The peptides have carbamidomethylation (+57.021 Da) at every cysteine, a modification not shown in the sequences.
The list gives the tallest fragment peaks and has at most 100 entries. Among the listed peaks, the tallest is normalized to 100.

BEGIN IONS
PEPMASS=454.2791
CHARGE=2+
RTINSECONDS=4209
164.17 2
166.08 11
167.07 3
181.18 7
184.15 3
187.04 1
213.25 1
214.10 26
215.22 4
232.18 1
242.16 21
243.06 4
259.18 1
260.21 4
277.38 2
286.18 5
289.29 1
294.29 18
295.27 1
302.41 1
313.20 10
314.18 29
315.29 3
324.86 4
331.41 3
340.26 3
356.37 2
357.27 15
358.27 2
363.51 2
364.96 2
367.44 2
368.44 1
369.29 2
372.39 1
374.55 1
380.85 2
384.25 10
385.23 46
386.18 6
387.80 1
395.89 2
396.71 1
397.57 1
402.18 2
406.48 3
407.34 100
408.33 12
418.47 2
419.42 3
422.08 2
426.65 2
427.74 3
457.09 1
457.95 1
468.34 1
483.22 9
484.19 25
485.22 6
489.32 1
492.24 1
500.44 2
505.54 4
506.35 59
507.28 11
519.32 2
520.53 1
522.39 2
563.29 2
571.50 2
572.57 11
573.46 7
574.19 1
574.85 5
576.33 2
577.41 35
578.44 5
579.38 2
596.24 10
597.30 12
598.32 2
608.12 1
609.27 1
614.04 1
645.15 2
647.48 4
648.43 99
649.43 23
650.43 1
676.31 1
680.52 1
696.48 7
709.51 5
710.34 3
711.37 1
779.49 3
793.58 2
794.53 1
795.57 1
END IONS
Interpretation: QMAAVLLR[+6.0201] (prob. 0.99)
PTMs: a heavy SILAC label on R8
Monoisotopic mass: 906.5416 Da
Error: +2.2 ppm
Intensity explained: 73%
Bond coverage: 7 of 7
Neutral mass: 906.544 Da
Fragment annotation:
m/z 181.18: y1
m/z 242.16: b2-18
m/z 260.21: b2
m/z 294.29: y2
m/z 313.20: b3-18
m/z 314.18: b3-17
m/z 324.86: y6^2
m/z 384.25: b4-18
m/z 385.23: b4-17
m/z 386.18: b4-17 isotope
m/z 407.34: y3
m/z 408.33: y3 isotope
m/z 483.22: b5-18
m/z 484.19: b5-17
m/z 485.22: b5-17 isotope
m/z 506.35: y4
m/z 507.28: y4 isotope
m/z 577.41: y5
m/z 578.44: y5 isotope
m/z 596.24: b6-18
m/z 597.30: b6-17
m/z 598.32: b6-17 isotope
m/z 648.43: y6
m/z 649.43: y6 isotope
m/z 709.51: b7-18
m/z 779.49: y7

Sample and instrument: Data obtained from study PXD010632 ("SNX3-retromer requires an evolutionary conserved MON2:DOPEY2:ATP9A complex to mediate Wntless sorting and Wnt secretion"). The sample material stems from Homo sapiens. The sample: strain: RPE-1; material: cell lysate; extract: GFP nanotrap immunoprecipitation; silac channels: GFP (light), GFP-SNX3 (medium), GFP-SNX12 (heavy). Proteins were cut into peptides with trypsin. Recorded with CID fragmentation (instrument: LTQ Orbitrap Velos). Expect fragment mass errors of up to 0.5 m/z.